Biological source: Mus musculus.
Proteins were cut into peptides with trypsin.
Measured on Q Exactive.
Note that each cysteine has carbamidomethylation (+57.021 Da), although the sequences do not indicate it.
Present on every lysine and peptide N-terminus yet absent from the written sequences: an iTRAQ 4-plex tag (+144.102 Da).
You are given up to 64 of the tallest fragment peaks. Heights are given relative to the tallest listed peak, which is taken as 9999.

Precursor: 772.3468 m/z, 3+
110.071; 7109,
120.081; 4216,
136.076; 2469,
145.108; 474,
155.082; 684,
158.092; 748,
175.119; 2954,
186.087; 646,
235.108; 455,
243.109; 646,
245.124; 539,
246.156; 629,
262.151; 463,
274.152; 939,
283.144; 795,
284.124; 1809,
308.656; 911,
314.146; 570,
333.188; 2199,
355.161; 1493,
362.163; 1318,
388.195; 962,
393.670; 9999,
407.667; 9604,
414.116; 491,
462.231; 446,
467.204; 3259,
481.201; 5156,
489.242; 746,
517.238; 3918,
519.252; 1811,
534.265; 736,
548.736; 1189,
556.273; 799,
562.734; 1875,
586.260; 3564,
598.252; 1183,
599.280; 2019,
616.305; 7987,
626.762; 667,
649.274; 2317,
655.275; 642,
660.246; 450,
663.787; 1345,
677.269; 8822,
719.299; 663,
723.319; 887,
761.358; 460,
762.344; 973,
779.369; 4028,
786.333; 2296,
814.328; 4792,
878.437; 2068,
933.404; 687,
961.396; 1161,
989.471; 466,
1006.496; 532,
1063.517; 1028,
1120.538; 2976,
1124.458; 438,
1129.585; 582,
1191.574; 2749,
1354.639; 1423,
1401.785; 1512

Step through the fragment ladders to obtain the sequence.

The neutral mass is 2314.019 Da for the 3+ precursor at m/z 772.3468.

The y series goes from the C-terminus, and its starting value is water plus a proton (19.018):
y1 175.119: +156.101 = R
y2 262.151: +87.032 = S
y3 333.188: +71.037 = A
y4 462.231: +129.043 = E
y5 519.252: +57.021 = G
y6 616.305: +97.053 = P
y7 779.369: +163.064 = Y
y8 878.437: +99.068 = V
y9 1006.496: +128.059 = Q
y10 1063.517: +57.021 = G
y11 1120.538: +57.021 = G
y12 1191.574: +71.036 = A
y13 1354.639: +163.065 = Y
Remainder from the last y ion to MH+: 960.39 = an unresolved gap

Series: b; read from: N-terminus; start: a proton (1.007):
b1 274.152: +273.145 = E with the terminal +144.10
b2 388.195: +114.043 = N
b3 517.238: +129.043 = E
b4 677.269: +160.031 = C(+57.02)
b5 814.328: +137.059 = H
b6 961.396: +147.068 = F
b7 1124.458: +163.062 = Y

The matching peptide is ENECHFYAGGQVYPGEASR; 2314.019 Da is its calculated mass.

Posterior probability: 99%
Marked peaks: 175.119 (y1) | 262.151 (y2) | 333.188 (y3) | 462.231 (y4) | 519.252 (y5) | 616.305 (y6) | 308.656 (y6++) | 779.369 (y7) | 878.437 (y8) | 1006.496 (y9) | 1063.517 (y10) | 1120.538 (y11) | 1191.574 (y12) | 1354.639 (y13) | 274.152 (b1) | 388.195 (b2) | 517.238 (b3) | 677.269 (b4) | 814.328 (b5) | 407.667 (b5++) | 961.396 (b6) | 481.201 (b6++) | 1124.458 (b7) | 562.734 (b7++) | 598.252 (b8++) | 626.762 (b9++) | 655.275 (b10++) | 719.299 (b11++) | 158.092 (y1-NH3) | 245.124 (y2-NH3) | 599.280 (y6-NH3) | 761.358 (y7-H2O) | 762.344 (y7-NH3) | 989.471 (y9-NH3) | 660.246 (b4-NH3) | 246.156 (a1) | 489.242 (a3) | 649.274 (a4) | 786.333 (a5) | 933.404 (a6) | 155.082 (internal PG) | 186.087 (internal GQ) | 235.108 (internal YA) | 243.109 (internal GGQ) | 284.124 (internal PGE) | 314.146 (internal AGGQ) | 355.161 (internal PGEA) | 110.071 (imm H) | 120.081 (imm F) | 136.076 (imm Y) | 145.108 (cleaved tag)